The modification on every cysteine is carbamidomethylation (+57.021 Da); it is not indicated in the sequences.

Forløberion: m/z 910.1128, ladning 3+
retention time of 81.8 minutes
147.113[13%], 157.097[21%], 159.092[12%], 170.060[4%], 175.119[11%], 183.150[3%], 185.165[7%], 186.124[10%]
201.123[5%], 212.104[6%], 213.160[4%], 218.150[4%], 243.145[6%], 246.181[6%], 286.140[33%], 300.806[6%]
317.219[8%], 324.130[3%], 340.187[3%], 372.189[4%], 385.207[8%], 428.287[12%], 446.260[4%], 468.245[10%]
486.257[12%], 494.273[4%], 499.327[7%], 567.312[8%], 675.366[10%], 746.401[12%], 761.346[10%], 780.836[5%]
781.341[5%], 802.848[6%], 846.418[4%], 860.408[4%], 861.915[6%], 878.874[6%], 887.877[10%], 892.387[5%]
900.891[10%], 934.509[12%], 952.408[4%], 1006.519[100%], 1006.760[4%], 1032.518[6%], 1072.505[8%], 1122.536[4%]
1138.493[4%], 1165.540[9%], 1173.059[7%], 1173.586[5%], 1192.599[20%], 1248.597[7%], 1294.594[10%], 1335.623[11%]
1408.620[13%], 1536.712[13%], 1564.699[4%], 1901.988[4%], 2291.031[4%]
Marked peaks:
- 1006.52: y10
- 286.14: b3
- 157.10: b2
- 1192.60: y11
- 1408.62: b14
- 147.11: y1
- 1536.71: b15
- 746.40: y8
- 159.09: immonium W
- 486.26: b5
- 675.37: y7
- 1294.59: b12
- 468.25: b5-H2O
- 186.12: int. GK
- 1165.54: b11
- 567.31: b6-H2O
- 1072.51: y20^2+
- 317.22: y3
- 385.21: b4
- 246.18: y2
- 861.92: b16^2+
- 243.15: int. GGK
- 201.12: int. VT
- 372.19: int. EGGK
- 446.26: y4
- 324.13: int. GHE
Best hit: GVEVTVGHEQEEGGKWPYAGTAEAVK (0.99)
Mods: none | Share of listed intensity explained: 63% | Backbone bonds with an ion: 16 of 25

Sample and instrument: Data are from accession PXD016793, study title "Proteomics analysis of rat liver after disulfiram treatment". Species sampled: Rattus norvegicus. Sample details: strain: Sprague-Dawley; material: liver; treatment: disulfiram; dose: 100 mg/kg body weight; medium: standard diet; time: 12 weeks. The protease used was trypsin. Fragmentation by HCD; spectra measured on Q Exactive.